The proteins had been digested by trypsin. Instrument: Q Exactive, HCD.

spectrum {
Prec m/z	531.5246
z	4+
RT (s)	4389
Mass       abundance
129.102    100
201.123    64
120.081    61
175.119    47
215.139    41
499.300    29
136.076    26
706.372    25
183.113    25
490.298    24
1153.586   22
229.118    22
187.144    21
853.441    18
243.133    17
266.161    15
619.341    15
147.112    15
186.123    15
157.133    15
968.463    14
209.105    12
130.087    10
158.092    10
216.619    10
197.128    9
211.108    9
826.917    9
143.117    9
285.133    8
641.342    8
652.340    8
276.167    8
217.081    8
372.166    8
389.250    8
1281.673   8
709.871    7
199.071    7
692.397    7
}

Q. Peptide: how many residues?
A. 18 residues in total.

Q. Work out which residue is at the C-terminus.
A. R, that is, arginine.

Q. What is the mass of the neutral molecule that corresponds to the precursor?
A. By the relation M = (m/z − 1.00728) × 4, M is 2122.069 Da.

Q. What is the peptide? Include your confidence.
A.
  IEVESFHKGKDFSETLTR (0.99)

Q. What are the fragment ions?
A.
201.123,internal EV-CO
120.081,imm. F
175.119,y(1)
215.139,a(2)
706.372,y(6)
490.298,y(4)
1153.586,y(10)
229.118,internal EV
853.441,y(7)
243.133,b(2)
266.161,internal HK
619.341,y(5)
186.123,y(3)-H2O++
968.463,y(8)
158.092,y(1)-NH3
211.108,internal EV-H2O
826.917,y(14)++
285.133,internal FH
641.342,y(11)++
276.167,y(2)
217.081,internal ES
372.166,internal SFH
389.250,y(3)
1281.673,y(11)
709.871,y(12)++
199.071,internal ES-H2O

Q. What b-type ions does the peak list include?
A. b2.

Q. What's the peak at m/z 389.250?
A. The peak at m/z 389.250 belongs to y(3), i.e. the last 3 residues (LTR), charge 1+.